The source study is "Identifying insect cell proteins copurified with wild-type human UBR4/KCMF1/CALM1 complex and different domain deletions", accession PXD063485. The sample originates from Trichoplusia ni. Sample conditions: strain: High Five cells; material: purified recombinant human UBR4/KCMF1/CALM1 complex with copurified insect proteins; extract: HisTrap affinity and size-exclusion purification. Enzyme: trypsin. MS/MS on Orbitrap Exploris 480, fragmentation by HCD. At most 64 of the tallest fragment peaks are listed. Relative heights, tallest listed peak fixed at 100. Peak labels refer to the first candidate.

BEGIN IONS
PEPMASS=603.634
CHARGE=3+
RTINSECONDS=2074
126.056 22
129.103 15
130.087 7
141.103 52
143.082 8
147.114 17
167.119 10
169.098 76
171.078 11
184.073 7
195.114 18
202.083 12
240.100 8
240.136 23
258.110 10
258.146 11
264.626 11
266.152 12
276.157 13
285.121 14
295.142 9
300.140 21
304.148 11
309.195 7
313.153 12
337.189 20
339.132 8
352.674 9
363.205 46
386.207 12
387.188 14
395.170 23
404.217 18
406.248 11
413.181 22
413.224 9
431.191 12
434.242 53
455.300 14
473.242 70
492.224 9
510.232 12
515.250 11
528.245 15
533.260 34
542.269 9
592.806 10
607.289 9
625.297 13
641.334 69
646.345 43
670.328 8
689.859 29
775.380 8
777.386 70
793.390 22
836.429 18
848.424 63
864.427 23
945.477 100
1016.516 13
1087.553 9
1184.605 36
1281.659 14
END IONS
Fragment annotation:
mz,ion
147.114,y1
276.157,y2
404.217,y3
533.260,y4
646.345,y5
777.386,y6
848.424,y7
945.477,y8
473.242,y8++
1016.516,y9
1087.553,y10
1184.605,y11
592.806,y11++
1281.659,y12
641.334,y12++
689.859,y13++
202.083,b3
431.191,b6
528.245,b7
625.297,b8
793.390,b10
864.427,b11
129.103,y1-H2O
130.087,y1-NH3
258.146,y2-H2O
386.207,y3-H2O
387.188,y3-NH3
515.250,y4-H2O
184.073,b3-H2O
285.121,b4-H2O
413.181,b6-H2O
510.232,b7-H2O
607.289,b8-H2O
775.380,b10-H2O
836.429,a11
141.103,internal AP-CO
143.082,internal AA
167.119,internal PP-CO
169.098,internal AP
195.114,internal PP
240.100,internal EQ-H2O
240.136,internal PAA
258.110,internal EQ
266.152,internal APP
300.140,internal PAM
337.189,internal PPAA
363.205,internal APPP
413.224,internal PAMI
434.242,internal PPPAA
542.269,internal PAMIE
670.328,internal PAMIEQ
Call: GGSTGAPPPAAPAMIEQEK
Estimated confidence: near certain
Modified residues: none
Chemical formula: C77H125N21O27S
Theoretical neutral mass: 1807.8774 Da
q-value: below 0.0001
Protein: La-related protein 1-like (LOC113508673, A0A7E5X2W4)
Position in protein: 160-178
Neutral mass: 1807.880 Da
Order taken from the database: G1-S3, T4-A6